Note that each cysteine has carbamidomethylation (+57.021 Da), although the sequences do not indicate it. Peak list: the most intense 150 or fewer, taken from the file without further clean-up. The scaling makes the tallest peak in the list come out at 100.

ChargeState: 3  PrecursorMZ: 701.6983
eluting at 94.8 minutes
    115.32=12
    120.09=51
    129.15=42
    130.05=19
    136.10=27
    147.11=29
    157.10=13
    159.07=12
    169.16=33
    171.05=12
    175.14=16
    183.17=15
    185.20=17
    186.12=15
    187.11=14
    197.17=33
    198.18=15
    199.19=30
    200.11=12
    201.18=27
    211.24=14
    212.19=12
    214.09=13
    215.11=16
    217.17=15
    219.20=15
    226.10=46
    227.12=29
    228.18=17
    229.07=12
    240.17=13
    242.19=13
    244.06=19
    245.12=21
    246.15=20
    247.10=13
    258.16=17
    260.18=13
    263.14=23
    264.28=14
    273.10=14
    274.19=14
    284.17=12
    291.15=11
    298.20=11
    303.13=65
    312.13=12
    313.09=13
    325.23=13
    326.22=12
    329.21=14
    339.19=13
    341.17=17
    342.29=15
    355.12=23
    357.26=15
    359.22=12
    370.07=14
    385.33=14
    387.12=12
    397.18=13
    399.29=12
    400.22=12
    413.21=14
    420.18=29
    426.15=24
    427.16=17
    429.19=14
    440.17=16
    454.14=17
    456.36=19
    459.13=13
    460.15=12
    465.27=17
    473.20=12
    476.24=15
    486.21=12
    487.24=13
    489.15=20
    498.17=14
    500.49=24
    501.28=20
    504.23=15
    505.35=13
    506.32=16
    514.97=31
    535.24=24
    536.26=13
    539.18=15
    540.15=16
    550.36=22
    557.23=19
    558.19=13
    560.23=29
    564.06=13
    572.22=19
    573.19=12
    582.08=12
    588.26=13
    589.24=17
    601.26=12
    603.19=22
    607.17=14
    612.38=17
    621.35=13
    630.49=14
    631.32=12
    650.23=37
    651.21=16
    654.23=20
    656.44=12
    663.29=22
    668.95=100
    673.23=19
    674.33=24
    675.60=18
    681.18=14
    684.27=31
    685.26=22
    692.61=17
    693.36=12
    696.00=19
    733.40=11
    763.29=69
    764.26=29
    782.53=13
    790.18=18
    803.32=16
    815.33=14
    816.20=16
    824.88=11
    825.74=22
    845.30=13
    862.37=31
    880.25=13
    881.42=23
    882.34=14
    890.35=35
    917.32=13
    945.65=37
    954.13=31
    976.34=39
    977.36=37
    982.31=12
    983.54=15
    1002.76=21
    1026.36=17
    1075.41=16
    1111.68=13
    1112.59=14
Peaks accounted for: 147.11 is y1; 260.18 is y2; 420.18 is y3; 535.24 is y4; 650.23 is y5; 763.29 is y6; 862.37 is y7; 976.34 is y8; 1075.41 is y9; 733.40 is y12^2; 890.35 is y15^2; 954.13 is y16^2; 668.95 is y17^3; 197.17 is b2; 325.23 is b3; 454.14 is b4; 881.42 is b8; 514.97 is b9^2; 129.15 is y1-H2O; 242.19 is y2-H2O; 169.16 is a2; 621.35 is b11^2 or b6-NH3; 120.09 is immonium F; 651.21 is y5 13C; 764.26 is y6 13C; 882.34 is b8 13C
Shortlist:
1. VPQEALDKFVNVLDDCLK (very strong)
Elemental formula: C93H151N23O30S
Calculated monoisotopic mass: 2102.0718 Da
Matched intensity: 27%
Bond coverage: 15 of 17
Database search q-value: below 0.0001
Source protein: Uncharacterized protein (SPN3US_0126, G5DEL9)
Protein positions: 41-58
Stretches of unproven order: A5-L6, D7-K8

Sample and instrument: Sample species: Salmonella phage SPN3US. Conditions of this sample: material: cells; medium: M9CA medium with glucose. Proteolytic enzyme: trypsin. What were the spectra measured on? Orbitrap Fusion Lumos. Fragments were measured at unit resolution, so match them within 0.5 m/z.